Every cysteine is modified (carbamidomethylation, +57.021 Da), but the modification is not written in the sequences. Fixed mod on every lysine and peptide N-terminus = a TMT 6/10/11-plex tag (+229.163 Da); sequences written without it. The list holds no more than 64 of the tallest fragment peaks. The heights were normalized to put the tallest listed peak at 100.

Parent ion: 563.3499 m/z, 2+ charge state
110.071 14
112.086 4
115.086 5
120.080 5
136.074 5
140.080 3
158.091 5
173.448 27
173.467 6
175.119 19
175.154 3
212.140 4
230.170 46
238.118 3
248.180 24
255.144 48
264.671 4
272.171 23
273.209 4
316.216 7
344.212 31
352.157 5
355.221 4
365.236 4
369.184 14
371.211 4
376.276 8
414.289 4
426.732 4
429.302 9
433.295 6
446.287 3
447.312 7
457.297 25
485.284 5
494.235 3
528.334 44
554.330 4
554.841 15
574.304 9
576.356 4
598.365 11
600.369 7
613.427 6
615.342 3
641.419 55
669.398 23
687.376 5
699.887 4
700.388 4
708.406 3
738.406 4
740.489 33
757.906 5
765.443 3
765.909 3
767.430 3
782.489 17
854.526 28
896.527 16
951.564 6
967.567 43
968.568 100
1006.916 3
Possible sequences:
1) NLALVNPR 65%
2) NIALVNPR 35%
The I/L forms fit the peaks equally well.
Peaks accounted for for the leading candidate:
b4: 641.419
y2-NH3: 255.144
intact tag: 230.170
b3: 528.334
b5: 740.489
b1: 344.212
b6: 854.526
b2: 457.297
y2: 272.171
y6: 669.398
y1: 175.119
y7: 782.489
parent-NH3++: 554.841
y3-NH3: 369.184
y5: 598.365
a2: 429.302
a1: 316.216
y1-NH3: 158.091
y4: 485.284
immonium R-NH3: 112.086

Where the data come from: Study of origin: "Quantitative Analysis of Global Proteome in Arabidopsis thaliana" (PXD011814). Source organism: Arabidopsis thaliana. Sample details: material: seedling. Digestion was done with trypsin. The spectra come from Q Exactive, and fragmentation was by HCD.